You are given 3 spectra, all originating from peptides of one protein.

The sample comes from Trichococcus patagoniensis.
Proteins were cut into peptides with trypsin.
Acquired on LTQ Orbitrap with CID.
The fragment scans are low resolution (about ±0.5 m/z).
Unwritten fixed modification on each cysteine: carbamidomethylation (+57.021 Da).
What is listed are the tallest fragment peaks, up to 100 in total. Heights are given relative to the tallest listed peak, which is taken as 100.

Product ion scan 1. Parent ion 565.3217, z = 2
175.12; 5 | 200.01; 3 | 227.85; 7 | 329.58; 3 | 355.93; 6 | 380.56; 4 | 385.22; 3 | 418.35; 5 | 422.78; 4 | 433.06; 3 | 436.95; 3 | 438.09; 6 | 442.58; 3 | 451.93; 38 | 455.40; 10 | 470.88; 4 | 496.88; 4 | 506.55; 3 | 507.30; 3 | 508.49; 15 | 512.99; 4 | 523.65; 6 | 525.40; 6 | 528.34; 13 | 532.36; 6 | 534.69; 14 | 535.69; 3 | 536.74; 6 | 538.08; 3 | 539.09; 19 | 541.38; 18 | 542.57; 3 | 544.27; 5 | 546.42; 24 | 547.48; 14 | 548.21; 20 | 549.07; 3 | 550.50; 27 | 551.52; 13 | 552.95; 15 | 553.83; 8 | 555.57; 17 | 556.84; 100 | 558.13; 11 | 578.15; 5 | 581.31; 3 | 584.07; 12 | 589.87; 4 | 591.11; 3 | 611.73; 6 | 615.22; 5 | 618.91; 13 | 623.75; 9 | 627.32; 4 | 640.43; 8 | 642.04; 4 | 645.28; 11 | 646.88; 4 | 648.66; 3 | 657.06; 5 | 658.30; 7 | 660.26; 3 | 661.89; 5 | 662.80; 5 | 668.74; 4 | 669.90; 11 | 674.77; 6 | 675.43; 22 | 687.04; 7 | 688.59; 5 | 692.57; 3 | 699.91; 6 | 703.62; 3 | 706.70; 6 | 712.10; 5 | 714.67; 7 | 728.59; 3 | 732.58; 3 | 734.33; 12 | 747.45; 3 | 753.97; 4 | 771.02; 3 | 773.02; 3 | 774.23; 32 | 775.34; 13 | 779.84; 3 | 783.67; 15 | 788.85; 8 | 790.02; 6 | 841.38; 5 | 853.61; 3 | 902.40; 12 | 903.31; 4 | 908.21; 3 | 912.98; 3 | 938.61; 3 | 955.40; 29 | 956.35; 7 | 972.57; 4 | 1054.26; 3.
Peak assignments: 175.12 (y1 +R) | 546.42 (y4 +KQD) | 675.43 (y5 +E) | 774.23 (y6 +V) | 902.40 (y7 +K) | 451.93 (y7++) | 508.49 (y8++ +L) | 455.40 (b4) | 584.07 (b5 +E) | 955.40 (b8 +KQD) | 438.09 (b4-NH3) | 200.01 (a2) | 775.34 (y6 iso1) | 903.31 (y7 iso1) | 956.35 (b8 iso1)
Peptide matches:
#1 NLKVEKQDR, probability 0.99

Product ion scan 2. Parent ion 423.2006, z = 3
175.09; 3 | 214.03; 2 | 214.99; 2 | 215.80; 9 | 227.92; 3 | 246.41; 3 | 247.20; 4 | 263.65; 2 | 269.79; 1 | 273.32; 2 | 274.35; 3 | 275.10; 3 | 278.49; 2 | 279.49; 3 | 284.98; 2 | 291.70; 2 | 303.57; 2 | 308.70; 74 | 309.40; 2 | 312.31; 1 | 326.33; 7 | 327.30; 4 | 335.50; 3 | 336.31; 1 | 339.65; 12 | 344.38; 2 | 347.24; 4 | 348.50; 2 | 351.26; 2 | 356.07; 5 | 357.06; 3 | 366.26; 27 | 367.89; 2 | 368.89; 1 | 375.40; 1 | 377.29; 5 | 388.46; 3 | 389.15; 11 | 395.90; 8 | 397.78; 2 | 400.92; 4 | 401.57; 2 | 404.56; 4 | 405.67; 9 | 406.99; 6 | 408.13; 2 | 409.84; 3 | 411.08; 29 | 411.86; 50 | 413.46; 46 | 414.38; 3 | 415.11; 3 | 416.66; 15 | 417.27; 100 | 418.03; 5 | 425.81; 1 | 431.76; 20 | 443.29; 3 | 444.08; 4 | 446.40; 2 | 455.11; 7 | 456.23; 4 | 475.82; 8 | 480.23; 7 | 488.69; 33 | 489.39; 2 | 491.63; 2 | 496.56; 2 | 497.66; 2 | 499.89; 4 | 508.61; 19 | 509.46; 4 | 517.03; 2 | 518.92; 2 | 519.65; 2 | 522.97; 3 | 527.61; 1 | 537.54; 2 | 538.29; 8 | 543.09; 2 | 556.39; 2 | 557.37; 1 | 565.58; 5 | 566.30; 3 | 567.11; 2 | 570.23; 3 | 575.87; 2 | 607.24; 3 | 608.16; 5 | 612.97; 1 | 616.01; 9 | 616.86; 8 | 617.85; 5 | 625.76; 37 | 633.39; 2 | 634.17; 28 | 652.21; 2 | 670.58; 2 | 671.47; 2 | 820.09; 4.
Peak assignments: 175.09 (y1 +R) | 215.80 (y3++ +RV) | 308.70 (y5++ +AD) | 366.26 (y6++ +D) | 431.76 (y7++ +M) | 488.69 (y8++ +N) | 389.15 (b3-NH3) | 634.17 (b5-H2O) | 538.29 (b9-H2O++) | 411.08 (b7-H2O++ or b7-NH3++) | 417.27 (p-H2O+++)
Peptide matches:
#1 QYNMDADRVR, probability 0.99

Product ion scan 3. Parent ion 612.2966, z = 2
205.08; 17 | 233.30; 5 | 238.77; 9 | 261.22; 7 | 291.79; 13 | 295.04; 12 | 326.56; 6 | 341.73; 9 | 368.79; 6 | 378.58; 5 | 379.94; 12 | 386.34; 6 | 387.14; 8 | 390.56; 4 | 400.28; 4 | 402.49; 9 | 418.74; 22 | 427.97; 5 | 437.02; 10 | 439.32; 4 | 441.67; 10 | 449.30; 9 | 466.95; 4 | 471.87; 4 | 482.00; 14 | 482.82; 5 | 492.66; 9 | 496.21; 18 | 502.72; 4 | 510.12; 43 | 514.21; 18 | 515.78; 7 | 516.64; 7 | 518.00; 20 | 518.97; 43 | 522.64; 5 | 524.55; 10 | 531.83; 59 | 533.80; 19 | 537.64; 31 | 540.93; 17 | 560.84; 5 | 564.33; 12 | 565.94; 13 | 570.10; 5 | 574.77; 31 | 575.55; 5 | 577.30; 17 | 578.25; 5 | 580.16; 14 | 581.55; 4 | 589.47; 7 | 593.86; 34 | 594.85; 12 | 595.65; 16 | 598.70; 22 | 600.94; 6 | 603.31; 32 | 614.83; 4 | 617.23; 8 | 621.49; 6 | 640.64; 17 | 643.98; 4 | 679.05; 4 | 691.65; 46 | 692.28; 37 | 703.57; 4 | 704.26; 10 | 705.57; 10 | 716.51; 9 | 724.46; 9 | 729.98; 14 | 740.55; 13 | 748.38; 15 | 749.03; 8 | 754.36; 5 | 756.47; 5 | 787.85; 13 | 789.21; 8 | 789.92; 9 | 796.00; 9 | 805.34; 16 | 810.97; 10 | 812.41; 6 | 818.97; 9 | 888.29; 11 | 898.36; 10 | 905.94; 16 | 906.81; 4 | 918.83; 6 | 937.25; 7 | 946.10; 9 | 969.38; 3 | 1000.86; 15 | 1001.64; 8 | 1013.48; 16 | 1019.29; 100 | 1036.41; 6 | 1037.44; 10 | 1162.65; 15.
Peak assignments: 205.08 (y2 +EG) | 692.28 (y7) | 805.34 (y8 +I) | 748.38 (b7) | 1019.29 (b10 +SAI) | 514.21 (b5-H2O) | 888.29 (b9-H2O) | 603.31 (p-H2O++)
Peptide matches:
#1 AM(ox)SIITDSAIEG, probability 0.99

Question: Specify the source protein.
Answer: Trigger factor (tig, A0A2T5ILQ5).

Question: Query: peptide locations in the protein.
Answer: NLKVEKQDR (123-131), QYNMDADRVR (389-398), AMSIITDSAIEG (415-426).

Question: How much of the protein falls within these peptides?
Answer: They account for 31 of the protein's 426 residues (7%).